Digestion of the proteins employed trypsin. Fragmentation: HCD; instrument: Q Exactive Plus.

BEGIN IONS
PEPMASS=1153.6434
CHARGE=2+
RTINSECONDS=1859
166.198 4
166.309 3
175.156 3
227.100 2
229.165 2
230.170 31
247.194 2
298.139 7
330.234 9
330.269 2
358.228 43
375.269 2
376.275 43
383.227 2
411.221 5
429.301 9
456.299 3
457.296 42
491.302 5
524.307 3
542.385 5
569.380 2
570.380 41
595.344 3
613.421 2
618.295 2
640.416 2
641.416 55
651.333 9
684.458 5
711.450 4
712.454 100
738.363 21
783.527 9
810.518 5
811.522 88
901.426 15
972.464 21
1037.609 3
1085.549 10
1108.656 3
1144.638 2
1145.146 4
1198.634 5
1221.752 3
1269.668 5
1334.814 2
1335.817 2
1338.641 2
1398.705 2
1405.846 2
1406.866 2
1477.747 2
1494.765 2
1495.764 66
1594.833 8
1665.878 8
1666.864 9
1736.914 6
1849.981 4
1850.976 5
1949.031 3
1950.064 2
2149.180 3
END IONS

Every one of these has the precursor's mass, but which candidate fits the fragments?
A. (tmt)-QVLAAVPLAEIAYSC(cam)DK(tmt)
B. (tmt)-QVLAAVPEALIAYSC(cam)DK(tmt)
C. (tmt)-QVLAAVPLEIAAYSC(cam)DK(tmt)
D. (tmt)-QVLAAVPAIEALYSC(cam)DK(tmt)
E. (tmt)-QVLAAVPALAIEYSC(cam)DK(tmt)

B - (tmt)-QVLAAVPEALIAYSC(cam)DK(tmt).

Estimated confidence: high, 99%
Fragment assignments: 227.100 internal PE, 230.170 whole tag, 298.139 internal PEA, 330.234 a1, 358.228 b1, 376.275 y1, 411.221 internal PEAL, 429.301 a2, 457.296 b2, 491.302 y2, 524.307 internal PEALI, 542.385 a3, 570.380 b3, 595.344 internal PEALIA, 613.421 a4, 641.416 b4, 651.333 y3, 684.458 a5, 712.454 b5, 738.363 y4, 783.527 a6, 811.522 b6, 901.426 y5, 972.464 y6, 1037.609 b8, 1085.549 y7, 1108.656 b9, 1144.638 precursor-H2O++, 1145.146 precursor-H2O++ isotope, 1198.634 y8, 1269.668 y9, 1334.814 b11, 1335.817 b11 isotope, 1398.705 y10, 1405.846 b12, 1477.747 y11-H2O, 1495.764 y11, 1594.833 y12, 1665.878 y13, 1736.914 y14, 1849.981 y15, 1850.976 y15 isotope